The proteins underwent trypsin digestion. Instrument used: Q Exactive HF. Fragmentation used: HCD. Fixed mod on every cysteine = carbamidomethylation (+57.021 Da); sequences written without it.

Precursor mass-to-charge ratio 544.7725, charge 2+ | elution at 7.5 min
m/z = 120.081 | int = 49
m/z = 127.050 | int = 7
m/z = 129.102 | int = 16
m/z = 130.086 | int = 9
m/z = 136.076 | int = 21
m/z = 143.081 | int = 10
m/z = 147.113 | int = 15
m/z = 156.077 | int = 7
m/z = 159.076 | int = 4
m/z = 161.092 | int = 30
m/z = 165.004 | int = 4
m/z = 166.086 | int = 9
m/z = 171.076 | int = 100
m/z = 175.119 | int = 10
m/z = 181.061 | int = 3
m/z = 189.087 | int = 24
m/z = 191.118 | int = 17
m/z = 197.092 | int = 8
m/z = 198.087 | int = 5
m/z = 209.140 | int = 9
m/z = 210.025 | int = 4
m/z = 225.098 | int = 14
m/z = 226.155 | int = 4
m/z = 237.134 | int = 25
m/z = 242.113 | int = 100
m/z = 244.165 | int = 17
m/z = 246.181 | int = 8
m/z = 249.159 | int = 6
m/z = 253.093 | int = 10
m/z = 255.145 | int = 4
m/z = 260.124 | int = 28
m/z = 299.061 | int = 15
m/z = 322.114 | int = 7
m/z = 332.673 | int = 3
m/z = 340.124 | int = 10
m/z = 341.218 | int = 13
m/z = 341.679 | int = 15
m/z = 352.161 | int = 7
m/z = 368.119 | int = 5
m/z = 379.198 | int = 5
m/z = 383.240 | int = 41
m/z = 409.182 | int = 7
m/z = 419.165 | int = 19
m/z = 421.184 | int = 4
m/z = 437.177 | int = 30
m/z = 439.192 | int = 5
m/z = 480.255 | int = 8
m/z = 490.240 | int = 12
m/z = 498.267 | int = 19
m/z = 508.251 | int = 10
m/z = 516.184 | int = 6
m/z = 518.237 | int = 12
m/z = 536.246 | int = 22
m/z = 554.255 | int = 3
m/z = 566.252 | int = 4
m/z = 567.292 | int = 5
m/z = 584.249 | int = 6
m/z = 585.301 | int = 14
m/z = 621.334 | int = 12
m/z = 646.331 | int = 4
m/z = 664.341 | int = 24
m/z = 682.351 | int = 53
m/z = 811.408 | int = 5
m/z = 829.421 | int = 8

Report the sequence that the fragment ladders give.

The precursor, m/z 544.7725 with charge state 2+, has neutral mass 1087.530 Da.

y series | from C-terminus | start H2O + H+ (19.018):
y1 147.113: +128.095 = K
y2 246.181: +99.068 = V
y3 383.240: +137.059 = H
y4 498.267: +115.027 = possibly D
y5 585.301: +87.034 = S
y6 682.351: +97.050 = P
y7 829.421: +147.070 = F
Gap from the last y ion to MH+: 259.12 = possibly C(+57.02) + V, or K + M, or M + Q

b ladder as read from the N-terminus, with a proton (1.007) as the base:
b2 189.087: +188.080 = possibly G + M, or S + T
b3 260.124: +71.037 = A

What the steps support is [188.080 Da]AFPS[115.027 Da]HVK; they leave the rest open.

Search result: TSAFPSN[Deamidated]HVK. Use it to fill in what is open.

TS accounts for the 188.080 gap (calc. 188.080).
N[Deamidated] accounts for the 115.027 gap (calc. 115.027).
The peptide's calculated mass is 1087.530 Da.

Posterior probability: 99%
Assignments:
- y1, 147.113
- y2, 246.181
- y3, 383.240
- y4, 498.267
- y5, 585.301
- y6, 682.351
- y6++, 341.679
- y7, 829.421
- b2, 189.087
- b3, 260.124
- y1-H2O, 129.102
- y1-NH3, 130.086
- y4-H2O, 480.255
- y5-H2O, 567.292
- y6-H2O, 664.341
- y6-H2O++, 332.673
- y7-H2O, 811.408
- b2-H2O, 171.076
- b3-H2O, 242.113
- a2, 161.092
- internal SA, 159.076
- internal HV-CO, 209.140
- internal N[Deamidated]H-CO, 225.098
- internal HV, 237.134
- internal N[Deamidated]H, 253.093
- internal SN[Deamidated]H-H2O, 322.114
- internal SN[Deamidated]H, 340.124
- internal N[Deamidated]HV, 352.161
- internal PSN[Deamidated]H, 437.177
- internal SN[Deamidated]HV, 439.192
- internal PSN[Deamidated]HV, 536.246
- Imm-F, 120.081